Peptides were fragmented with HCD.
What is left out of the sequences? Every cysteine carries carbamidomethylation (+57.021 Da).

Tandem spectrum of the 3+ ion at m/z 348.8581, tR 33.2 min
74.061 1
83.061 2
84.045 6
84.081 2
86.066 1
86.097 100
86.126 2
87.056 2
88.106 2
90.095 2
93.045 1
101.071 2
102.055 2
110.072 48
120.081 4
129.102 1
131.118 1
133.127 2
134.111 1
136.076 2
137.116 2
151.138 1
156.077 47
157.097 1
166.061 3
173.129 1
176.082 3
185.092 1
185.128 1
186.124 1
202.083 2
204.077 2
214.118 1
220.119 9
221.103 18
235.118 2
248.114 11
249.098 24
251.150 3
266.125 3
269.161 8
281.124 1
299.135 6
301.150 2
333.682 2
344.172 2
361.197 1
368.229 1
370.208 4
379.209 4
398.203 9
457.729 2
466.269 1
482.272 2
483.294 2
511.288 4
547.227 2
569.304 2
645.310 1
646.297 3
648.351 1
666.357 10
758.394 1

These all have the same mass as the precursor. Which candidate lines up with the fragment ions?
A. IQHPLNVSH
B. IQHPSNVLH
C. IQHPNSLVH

Which one? B, IQHPSNVLH. Count the b and y ions that match: 5 for A, 8 for B and 6 for C.

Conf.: secure
Marked peaks: 86.10: L/I immonium, 110.07: H immonium, 156.08: y1, 666.36: y6, 398.20: internal PSNV, 269.16: y2, 84.05: Q-NH3 immonium, 299.14: internal PSN, 511.29: internal PSNVL, 379.21: b3, 266.13: internal QH, 251.15: y2-H2O, 101.07: Q immonium, 569.30: y5, 301.15: internal SNV, 87.06: N immonium, 333.68: y6²⁺, 235.12: internal HP, 202.08: internal SN, 457.73: y8-NH3²⁺, 482.27: y4, 157.10: internal PS-CO, 281.12: internal PSN-H2O, 648.35: y6-H2O, 361.20: b3-H2O, 368.23: y3, 185.09: internal PS, 214.12: internal NV, 186.12: internal NV-CO, 758.39: b7-H2O